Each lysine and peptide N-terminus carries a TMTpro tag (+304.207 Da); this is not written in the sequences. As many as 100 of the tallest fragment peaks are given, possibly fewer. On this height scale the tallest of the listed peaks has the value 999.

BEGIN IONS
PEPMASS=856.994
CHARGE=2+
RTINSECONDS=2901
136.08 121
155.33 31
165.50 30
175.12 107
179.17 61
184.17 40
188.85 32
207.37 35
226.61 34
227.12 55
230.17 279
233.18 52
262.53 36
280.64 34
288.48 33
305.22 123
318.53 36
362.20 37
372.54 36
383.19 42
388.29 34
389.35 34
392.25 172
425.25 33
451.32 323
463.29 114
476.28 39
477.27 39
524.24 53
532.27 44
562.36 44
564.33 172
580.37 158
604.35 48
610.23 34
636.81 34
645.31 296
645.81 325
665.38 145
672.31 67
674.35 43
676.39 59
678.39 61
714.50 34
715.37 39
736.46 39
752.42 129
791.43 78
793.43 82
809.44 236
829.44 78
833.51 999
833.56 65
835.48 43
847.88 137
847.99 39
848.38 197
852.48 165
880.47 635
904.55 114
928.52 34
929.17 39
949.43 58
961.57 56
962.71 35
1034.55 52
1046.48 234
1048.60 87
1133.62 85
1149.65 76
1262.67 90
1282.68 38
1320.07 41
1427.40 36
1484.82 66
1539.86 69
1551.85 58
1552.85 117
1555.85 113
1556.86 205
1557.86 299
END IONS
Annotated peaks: whole tag (305.22), internal PGVE (383.19), b1 (392.25), y1 (451.32), b2 (463.29), y2-H2O (562.36), b3 (564.33), y2 (580.37), b4 (665.38), y4 (736.46), b5 (752.42), b6-H2O (791.43), b6 (809.44), y5 (833.51), p-H2O++ (847.99), a7 (852.48), b7 (880.47), y6 (904.55), y7 (961.57), b9 (1034.55), y8 (1048.60), b10 (1133.62), y9 (1149.65), b11 (1262.67)
Peptide call: SATTSGAPGVEK
Posterior probability: 0.99
Not ruled out: none close
Modifications: only the fixed ones; Elemental formula: C61[13C]14H127N15[15N]4O25; Monoisotopic mass: 1711.9602 Da; Share of listed intensity explained: 48%; Bond coverage: 11 of 11; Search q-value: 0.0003; From protein: Ral GTPase-activating protein subunit alpha-2 (Ralgapa2, A3KGS3); Location: 713-724; Measured neutral mass: 1711.973 Da

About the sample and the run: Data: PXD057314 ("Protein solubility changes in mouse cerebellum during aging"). This sample is of Mus musculus origin. Conditions of this sample: run type: fraction series; material: cerebellum; fraction: 64. Protease used: trypsin. Note that the data were acquired on Orbitrap Exploris 480 with HCD fragmentation.